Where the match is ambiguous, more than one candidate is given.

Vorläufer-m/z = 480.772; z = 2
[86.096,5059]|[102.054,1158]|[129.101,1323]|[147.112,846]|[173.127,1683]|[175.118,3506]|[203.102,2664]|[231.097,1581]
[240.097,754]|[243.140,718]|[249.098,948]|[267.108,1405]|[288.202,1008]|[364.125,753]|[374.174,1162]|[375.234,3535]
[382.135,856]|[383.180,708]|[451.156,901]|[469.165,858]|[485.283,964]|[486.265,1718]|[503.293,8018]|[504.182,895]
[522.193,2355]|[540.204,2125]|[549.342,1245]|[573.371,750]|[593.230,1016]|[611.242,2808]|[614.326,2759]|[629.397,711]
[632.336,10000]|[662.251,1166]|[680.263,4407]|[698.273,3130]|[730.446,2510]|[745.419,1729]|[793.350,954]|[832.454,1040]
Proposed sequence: TETALNALK 90%
Modifications: none
Elemental formula: C41H73N11O15
Explained intensity: 19%
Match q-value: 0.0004
Annotated peaks:
86.10	Imm-L/I
102.05	Imm-E
129.10	y1-H2O
147.11	y1
203.10	a2
231.10	b2
629.40	y6
730.45	y7
Further peaks fit a co-eluting peptide: EHDSAASLEQSLR, charge 3, m/z 481.57; its peaks: y1 175.12, b2 267.11, y2 288.20, y3 375.23, b3 382.14, b4 469.17, y4 503.29, b5 540.20, b6 611.24, y5 632.34, b7 698.27, y6 745.42, y7 832.45

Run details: Yeast (Saccharomyces cerevisiae) strains expressing HA-tagged Tom40 or a Tom40-18 variant were compared with a pdr5-deletion strain carrying the empty p426-ADH vector, four replicates each. The design likely probes proteins associated with the mitochondrial outer membrane translocase Tom40. Sample conditions: organism: Saccharomyces cerevisiae. Proteins were subjected to digestion with trypsin. Method used for fragmentation: HCD.